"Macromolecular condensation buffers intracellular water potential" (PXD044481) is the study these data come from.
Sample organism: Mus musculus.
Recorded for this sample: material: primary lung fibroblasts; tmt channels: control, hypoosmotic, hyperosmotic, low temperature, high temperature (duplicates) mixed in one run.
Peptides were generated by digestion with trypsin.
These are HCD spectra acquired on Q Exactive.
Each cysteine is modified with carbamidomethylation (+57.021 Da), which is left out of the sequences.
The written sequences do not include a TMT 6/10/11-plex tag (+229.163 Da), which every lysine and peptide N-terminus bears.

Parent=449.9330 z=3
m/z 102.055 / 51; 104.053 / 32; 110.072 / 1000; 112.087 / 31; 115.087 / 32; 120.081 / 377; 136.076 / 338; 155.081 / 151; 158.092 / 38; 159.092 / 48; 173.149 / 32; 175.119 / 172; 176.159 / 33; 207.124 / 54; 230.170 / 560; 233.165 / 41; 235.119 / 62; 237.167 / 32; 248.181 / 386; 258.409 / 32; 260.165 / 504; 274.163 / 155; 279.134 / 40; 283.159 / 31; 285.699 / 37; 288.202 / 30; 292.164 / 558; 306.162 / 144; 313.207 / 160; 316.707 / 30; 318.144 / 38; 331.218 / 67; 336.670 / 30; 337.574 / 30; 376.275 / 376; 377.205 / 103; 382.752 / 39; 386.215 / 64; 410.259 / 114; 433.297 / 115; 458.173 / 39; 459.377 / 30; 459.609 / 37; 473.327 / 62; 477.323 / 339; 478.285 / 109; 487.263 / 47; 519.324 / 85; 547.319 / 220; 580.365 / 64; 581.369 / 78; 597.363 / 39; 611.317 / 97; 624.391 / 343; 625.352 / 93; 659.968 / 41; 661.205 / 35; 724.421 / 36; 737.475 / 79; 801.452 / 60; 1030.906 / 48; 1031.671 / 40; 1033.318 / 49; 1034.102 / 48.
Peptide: M[Oxidation]PHLFTK (good)
Modified residues: oxidation on M1; Elemental formula: C57[13C]8H104N12[15N]2O14S; Theoretical neutral mass: 1346.7786 Da; Mass error: -1.1 ppm; Protein match: Proteasome adapter and scaffold protein ECM29 (Ecpas, Q6PDI5); Location: 425-431; Organism: Mus musculus
Ions assigned: 376.275 = y1 | 477.323 = y2 | 624.391 = y3 | 737.475 = y4 | 377.205 = b1 | 611.317 = b3 | 306.162 = b3++ | 410.259 = b2-CH4SO | 547.319 = b3-CH4SO | 104.053 = M immonium | 110.072 = H immonium | 120.081 = F immonium | 230.170 = whole tag